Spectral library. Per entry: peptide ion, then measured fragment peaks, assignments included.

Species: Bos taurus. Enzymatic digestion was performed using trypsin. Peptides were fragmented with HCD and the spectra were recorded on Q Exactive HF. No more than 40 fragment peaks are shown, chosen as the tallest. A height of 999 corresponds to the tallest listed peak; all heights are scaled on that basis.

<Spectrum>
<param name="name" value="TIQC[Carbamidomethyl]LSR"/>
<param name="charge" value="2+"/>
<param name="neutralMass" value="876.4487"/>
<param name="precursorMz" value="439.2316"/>
<mz_values>110.071 120.081 129.102 130.086 136.076 143.118 147.113 169.133 171.076 175.119 183.150 187.144 189.087 197.128 199.181 215.139 217.084 240.136 258.144 262.151 265.119 272.070 276.156 293.114 323.161 354.706 375.235 485.307 512.282 535.264 595.283 596.295 645.313 646.299 651.342 663.322 708.387 764.418 776.414 830.406</mz_values>
<intensity_values>137 77 166 115 72 68 324 104 43 205 44 999 61 119 58 345 37 37 100 104 171 46 129 71 110 50 101 64 41 228 58 38 100 139 38 800 71 33 33 35</intensity_values>
<ion>"" "" "" "" "" "" "" "" "" "y1" "" "a2" "" "b2-H2O" "" "b2" "" "" "" "y2" "" "" "" "" "y5-H2O²⁺" "" "y3" "" "" "y4" "" "" "y5-H2O" "y5-NH3" "" "y5" "" "" "y6" ""</ion>
</Spectrum>
Match probability: 0.99

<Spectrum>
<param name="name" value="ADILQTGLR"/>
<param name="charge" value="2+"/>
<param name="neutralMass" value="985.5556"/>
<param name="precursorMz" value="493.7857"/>
<mz_values>110.071 120.081 129.103 136.076 143.118 147.113 157.096 157.134 159.091 171.148 173.128 175.119 185.165 199.181 201.123 227.498 228.135 234.125 260.197 272.173 300.152 303.215 310.140 343.210 344.208 446.274 458.236 471.741 473.244 473.578 557.304 574.331 587.276 687.415 688.396 773.355 777.373 787.392 800.492 876.440</mz_values>
<intensity_values>304 539 548 192 204 282 235 280 397 162 196 999 599 142 158 192 177 168 248 216 214 279 190 796 171 249 174 136 260 231 144 628 251 642 314 640 387 214 134 205</intensity_values>
<ion>"" "" "" "" "" "" "" "" "" "" "" "y1" "" "" "" "" "" "" "" "" "b3" "" "" "" "y6²⁺" "y4" "" "" "" "" "y5-NH3" "y5" "" "y6" "" "" "" "" "y7" ""</ion>
</Spectrum>
Match probability: 0.99

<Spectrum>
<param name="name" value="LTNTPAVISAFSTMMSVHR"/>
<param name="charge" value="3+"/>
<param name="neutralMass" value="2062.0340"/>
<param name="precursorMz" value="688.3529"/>
<mz_values>110.071 120.081 142.123 169.097 171.077 175.119 185.165 187.144 188.103 197.129 215.139 216.098 227.491 268.166 286.140 311.172 312.178 317.145 353.258 369.215 381.249 430.228 498.277 629.316 679.374 760.358 807.502 817.415 817.913 861.407 944.547 948.436 986.466 1095.505 1099.550 1166.543 1168.532 1253.576 1366.656 1465.741</mz_values>
<intensity_values>92 275 129 605 145 235 83 480 195 152 347 365 88 691 84 145 167 100 131 91 179 123 288 424 113 356 113 125 168 366 89 639 82 588 84 345 83 999 556 119</intensity_values>
<ion>"imm(H)" "imm(F)" "" "internal PA" "" "y1" "" "a2" "internal TN-CO" "b2-H2O" "b2" "internal TN" "" "internal PAV" "" "b3-H2O" "y2" "internal TNT" "" "internal TPAV" "internal PAVI" "b4" "y4" "y5" "b7-H2O" "y6" "" "y15²⁺" "y15²⁺ 13C" "y7" "" "y8" "" "y9" "" "y10" "" "y11" "y12" "y13"</ion>
</Spectrum>
Match probability: 0.99

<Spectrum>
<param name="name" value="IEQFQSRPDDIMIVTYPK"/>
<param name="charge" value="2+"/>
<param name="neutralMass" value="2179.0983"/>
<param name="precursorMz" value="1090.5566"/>
<mz_values>136.075 147.111 155.081 175.119 226.156 227.496 244.166 407.228 478.268 508.276 608.786 651.330 665.325 730.841 787.388 792.372 889.452 912.402 962.437 1012.038 1068.537 1072.555 1081.067 1082.046 1101.533 1195.669 1216.566 1329.646 1460.678 1573.757 1574.791 1644.838 1672.845 1755.881 1773.873 1774.902 1908.967 1909.947 1936.941 1937.974</mz_values>
<intensity_values>105 121 101 104 141 164 999 225 106 138 164 101 364 309 148 132 101 112 173 105 109 258 412 299 132 180 258 172 407 239 110 119 154 96 177 116 259 124 346 229</intensity_values>
<ion>"imm(Y)" "y1" "" "" "y2-H2O" "" "y2" "y3" "" "y4" "b10²⁺" "" "b11²⁺" "b12²⁺" "b13²⁺" "" "b7" "" "" "" "" "" "" "prec-NH3²⁺" "b9" "" "b10" "b11" "b12" "b13" "" "y14-H2O" "b14" "b15-H2O" "b15" "" "" "" "b16" "y16"</ion>
</Spectrum>
Match probability: 0.99